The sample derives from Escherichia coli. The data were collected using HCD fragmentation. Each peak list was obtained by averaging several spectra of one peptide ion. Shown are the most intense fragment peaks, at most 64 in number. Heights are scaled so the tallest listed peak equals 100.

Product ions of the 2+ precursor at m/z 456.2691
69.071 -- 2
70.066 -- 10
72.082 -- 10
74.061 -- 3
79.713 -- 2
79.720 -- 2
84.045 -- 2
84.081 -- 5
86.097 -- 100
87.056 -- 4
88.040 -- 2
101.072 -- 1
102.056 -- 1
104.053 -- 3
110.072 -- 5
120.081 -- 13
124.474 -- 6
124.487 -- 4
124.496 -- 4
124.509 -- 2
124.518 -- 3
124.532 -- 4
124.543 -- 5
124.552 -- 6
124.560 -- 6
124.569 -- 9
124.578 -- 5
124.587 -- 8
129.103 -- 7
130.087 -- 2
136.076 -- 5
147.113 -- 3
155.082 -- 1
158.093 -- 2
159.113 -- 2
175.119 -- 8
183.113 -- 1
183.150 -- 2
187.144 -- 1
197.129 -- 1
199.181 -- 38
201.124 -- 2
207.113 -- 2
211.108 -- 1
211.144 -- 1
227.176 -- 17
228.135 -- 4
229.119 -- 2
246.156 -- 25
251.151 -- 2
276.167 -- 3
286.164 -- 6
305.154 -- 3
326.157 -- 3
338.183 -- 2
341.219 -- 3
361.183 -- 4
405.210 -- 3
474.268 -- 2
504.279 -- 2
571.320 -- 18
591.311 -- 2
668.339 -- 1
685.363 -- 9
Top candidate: ILNPLDAR
P(correct): 99%
Modified residues: none; Calculated mass: 910.5236 Da; Share of listed intensity explained: 62%; Cleavages seen: 6 of 7; Protein match: Coupling protein TraD (traD, P09130); Protein's organism: Escherichia coli; Order not fixed by the main ion series: none
Matched peaks: 175.119 = y(1); 246.156 = y(2); 361.183 = y(3); 474.268 = y(4); 571.320 = y(5); 286.164 = y(5)^2; 685.363 = y(6); 227.176 = b(2); 341.219 = b(3); 158.093 = y(1)-NH3; 668.339 = y(6)-NH3; 199.181 = a(2); 183.150 = internal PL-CO; 201.124 = internal LD-CO; 211.144 = internal PL; 228.135 = internal LN; 229.119 = internal LD; 70.066 = immonium P; 86.097 = immonium L/I; 87.056 = immonium N; 88.040 = immonium D